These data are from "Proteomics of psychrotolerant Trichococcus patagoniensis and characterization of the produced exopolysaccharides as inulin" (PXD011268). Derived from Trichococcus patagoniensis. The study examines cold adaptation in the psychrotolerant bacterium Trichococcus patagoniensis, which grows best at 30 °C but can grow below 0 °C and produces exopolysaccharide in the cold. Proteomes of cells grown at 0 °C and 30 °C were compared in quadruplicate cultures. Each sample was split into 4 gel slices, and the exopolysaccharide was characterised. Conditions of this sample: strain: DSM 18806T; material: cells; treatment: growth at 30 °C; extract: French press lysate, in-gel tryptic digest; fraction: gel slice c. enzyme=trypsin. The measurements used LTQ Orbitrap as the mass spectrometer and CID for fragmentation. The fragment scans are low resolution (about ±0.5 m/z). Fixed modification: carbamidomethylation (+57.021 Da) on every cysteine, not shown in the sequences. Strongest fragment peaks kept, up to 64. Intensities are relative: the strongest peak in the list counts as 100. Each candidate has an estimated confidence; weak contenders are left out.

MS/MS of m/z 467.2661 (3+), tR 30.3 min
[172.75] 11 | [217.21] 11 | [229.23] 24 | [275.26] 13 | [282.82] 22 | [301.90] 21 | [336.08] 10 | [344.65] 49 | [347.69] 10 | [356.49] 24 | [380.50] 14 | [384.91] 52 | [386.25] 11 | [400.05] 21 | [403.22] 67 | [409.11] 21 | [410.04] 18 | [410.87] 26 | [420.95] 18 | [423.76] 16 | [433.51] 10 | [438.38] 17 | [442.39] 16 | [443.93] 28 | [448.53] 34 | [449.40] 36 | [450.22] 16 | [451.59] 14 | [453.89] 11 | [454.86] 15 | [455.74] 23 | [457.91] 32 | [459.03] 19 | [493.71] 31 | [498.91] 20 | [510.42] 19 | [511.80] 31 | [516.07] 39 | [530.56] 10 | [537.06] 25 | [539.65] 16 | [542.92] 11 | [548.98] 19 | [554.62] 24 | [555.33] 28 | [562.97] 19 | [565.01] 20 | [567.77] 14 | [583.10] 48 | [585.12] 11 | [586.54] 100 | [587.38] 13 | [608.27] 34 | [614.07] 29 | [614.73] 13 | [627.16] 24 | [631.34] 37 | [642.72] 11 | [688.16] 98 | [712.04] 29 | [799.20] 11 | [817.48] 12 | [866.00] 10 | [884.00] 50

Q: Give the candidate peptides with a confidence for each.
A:
* LAILTAEGDIQQK (99%)

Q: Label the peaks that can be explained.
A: [(344.65, "y6^2+"), (356.49, "b7^2+"), (384.91, "b8^2+ or y3-H2O"), (403.22, "y3"), (409.11, "y7^2+"), (516.07, "y4"), (583.10, "b6"), (608.27, "y11^2+"), (614.07, "y5-NH3"), (627.16, "b12^2+"), (631.34, "y5"), (688.16, "y6"), (712.04, "b7")]